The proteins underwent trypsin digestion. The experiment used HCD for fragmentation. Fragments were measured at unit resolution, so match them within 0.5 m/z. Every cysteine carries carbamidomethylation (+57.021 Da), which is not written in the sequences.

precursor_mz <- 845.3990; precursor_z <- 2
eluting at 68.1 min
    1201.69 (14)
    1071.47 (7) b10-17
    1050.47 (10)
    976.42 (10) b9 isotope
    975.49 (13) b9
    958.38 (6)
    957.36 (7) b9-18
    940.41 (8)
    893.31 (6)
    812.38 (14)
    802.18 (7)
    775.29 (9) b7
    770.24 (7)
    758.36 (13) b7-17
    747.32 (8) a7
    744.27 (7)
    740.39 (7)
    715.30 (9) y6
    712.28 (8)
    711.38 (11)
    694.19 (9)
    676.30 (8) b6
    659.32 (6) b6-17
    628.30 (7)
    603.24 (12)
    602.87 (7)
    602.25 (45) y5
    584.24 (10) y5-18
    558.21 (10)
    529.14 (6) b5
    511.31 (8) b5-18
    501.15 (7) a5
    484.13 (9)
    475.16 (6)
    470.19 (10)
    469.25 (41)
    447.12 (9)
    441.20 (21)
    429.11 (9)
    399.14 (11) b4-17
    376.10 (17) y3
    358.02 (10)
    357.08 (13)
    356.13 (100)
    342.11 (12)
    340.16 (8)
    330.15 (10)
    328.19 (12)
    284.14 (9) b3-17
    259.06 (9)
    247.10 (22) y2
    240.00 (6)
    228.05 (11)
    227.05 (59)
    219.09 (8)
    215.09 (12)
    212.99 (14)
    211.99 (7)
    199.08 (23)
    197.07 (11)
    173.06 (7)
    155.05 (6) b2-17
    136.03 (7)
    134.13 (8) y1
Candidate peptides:
- GNEDIM[Oxidation]VTVIPEEID (confidence 0.99)
Monoisotopic mass: 1688.7815 Da
Precursor mass error: +1.2 ppm
Explained intensity: 29%
Bonds covered: 8 of 14
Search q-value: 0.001
Measured neutral mass: 1688.783 Da
Order not fixed by the main ion series: G1-I5, T8-V9, P11-E12